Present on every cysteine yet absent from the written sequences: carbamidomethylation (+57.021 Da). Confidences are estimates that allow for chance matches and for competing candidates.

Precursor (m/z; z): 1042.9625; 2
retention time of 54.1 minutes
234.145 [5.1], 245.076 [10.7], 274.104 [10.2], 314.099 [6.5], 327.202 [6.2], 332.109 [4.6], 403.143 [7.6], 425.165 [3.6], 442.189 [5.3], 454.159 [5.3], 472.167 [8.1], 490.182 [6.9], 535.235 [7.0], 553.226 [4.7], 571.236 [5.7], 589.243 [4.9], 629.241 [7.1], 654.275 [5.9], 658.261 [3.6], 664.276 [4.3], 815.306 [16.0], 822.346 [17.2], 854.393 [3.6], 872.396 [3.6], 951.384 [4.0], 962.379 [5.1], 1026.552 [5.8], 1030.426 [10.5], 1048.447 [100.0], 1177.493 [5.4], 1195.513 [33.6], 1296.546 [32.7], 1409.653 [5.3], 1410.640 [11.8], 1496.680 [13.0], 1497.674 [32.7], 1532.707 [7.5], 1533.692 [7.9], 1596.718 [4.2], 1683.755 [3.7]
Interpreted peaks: y2+ 234.145, int DE 245.076, b3+ 274.104, int DES-H2O 314.099, int DES 332.109, b4+ 403.143, b5-H2O+ 472.167, b5+ 490.182, y5+ 535.235, b6-H2O+ 571.236, b6+ 589.243, int PEGTED 629.241, b7-H2O+ 658.261, y6+ 664.276, y8+ 822.346, b9-H2O+ 872.396, y9+ 951.384, y10-H2O+ 1030.426, y10+ 1048.447, y11-H2O+ 1177.493, y11+ 1195.513, y12+ 1296.546, y13+ 1409.653, y14+ 1496.680
Candidate: SADESVSLTFPEGTEDADSK 99%
Molecular formula: C86H133N21O39
Precursor mass error: +1.7 ppm
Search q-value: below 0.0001
Protein's organism: Sordaria macrospora
Precursor neutral mass: 2083.910 Da

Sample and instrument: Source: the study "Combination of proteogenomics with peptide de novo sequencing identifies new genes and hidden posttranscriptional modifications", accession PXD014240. The sample originates from Sordaria macrospora. Recorded for this sample: strain: R19027 (wild type); genotype: wild type; genome: PRJNA391581; material: mycelium; time: 7 days; medium: BMM liquid medium; method: trypsin digestion, pH 8. Proteins were proteolysed with trypsin.